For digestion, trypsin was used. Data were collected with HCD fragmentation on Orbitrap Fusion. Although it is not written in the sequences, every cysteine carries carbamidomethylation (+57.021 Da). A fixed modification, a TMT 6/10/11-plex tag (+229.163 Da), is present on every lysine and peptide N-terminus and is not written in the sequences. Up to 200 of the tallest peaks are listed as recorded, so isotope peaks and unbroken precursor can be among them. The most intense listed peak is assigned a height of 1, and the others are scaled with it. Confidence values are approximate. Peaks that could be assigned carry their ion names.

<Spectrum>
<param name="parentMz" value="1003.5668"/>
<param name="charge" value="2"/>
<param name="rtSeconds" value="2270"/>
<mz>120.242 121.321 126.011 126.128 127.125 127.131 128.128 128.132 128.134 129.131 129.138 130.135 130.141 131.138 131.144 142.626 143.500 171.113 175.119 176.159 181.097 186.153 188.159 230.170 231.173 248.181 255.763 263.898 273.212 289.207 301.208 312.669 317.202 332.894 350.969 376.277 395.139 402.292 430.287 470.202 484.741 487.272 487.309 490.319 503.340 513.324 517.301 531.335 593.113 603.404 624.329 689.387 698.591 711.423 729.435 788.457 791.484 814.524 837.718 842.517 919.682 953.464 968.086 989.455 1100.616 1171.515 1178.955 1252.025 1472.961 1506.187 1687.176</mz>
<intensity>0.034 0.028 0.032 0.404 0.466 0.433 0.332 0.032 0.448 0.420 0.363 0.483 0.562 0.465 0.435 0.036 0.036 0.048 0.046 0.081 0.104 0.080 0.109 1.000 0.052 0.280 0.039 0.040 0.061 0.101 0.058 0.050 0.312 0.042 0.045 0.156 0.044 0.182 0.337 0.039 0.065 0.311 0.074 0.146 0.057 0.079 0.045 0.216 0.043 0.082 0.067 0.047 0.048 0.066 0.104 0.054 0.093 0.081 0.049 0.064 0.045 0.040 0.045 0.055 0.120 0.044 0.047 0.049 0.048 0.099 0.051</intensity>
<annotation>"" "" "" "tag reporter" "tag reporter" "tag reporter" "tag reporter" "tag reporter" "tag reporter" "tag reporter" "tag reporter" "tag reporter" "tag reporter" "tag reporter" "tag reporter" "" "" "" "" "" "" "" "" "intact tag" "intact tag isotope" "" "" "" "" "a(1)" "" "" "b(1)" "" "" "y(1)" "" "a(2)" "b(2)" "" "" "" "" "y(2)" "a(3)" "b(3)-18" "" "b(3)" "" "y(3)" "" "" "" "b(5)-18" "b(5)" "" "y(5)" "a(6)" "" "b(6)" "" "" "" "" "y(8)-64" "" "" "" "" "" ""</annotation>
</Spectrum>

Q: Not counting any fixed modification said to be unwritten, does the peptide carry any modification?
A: Yes. Present: oxidation on M8.

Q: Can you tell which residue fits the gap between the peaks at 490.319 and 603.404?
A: Here the gap is 113.085, a match for leucine or isoleucine (L/I) with its residue mass of 113.084.

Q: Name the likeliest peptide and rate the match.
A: SLTPTLPM(ox)ESTLNK
Estimated confidence: high, 99%
Competing matches: nothing close

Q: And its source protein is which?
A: Calpastatin (Cast, P27321), residues 171 to 184.

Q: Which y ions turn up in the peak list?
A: y1, y2, y3 and y5.